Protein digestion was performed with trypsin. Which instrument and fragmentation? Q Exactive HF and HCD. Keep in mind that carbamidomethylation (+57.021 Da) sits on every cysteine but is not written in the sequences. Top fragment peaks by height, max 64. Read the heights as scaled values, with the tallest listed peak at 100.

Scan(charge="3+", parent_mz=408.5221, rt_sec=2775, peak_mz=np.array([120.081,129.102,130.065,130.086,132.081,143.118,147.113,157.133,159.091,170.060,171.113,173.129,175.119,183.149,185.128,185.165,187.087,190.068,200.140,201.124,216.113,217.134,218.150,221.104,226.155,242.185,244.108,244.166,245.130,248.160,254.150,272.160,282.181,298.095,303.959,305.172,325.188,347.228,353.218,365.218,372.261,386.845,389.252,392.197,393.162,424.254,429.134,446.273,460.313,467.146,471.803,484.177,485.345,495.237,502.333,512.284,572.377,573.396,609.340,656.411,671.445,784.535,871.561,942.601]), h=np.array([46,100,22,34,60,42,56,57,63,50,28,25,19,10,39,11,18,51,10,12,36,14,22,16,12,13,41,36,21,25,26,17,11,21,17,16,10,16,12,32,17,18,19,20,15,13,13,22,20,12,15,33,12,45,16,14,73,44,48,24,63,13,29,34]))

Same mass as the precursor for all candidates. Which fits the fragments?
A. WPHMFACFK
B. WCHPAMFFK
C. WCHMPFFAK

WCHMPFFAK, listed as C.

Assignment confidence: secure, 99%
Explained peaks:
* 120.081 = immonium F
* 129.102 = y1-H2O
* 130.086 = y1-NH3
* 147.113 = y1
* 159.091 = immonium W
* 200.140 = y2-H2O
* 201.124 = y2-NH3
* 218.150 = y2
* 305.172 = y5++
* 365.218 = y3
* 392.197 = internal PFF
* 429.134 = internal CHM
* 484.177 = b3
* 512.284 = y4
* 609.340 = y5